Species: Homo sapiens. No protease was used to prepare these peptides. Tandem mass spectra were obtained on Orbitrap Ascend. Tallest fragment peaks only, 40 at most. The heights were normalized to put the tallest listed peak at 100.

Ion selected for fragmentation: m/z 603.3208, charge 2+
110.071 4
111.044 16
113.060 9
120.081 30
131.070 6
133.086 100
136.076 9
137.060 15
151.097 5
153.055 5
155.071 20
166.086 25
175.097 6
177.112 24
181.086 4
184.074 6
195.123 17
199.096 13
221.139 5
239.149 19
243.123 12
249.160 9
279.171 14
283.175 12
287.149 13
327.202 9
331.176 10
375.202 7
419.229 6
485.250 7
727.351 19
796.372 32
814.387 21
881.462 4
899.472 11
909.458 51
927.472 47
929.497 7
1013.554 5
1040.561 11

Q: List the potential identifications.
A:
1. SFLHGNASLLF | near certain, 99%

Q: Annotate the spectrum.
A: 110.071: imm(H), 120.081: imm(F), 166.086: y1, 279.171: y2, 485.250: b4, 727.351: b7, 796.372: b8-H2O, 814.387: b8, 899.472: a9, 909.458: b9-H2O, 927.472: b9, 1040.561: b10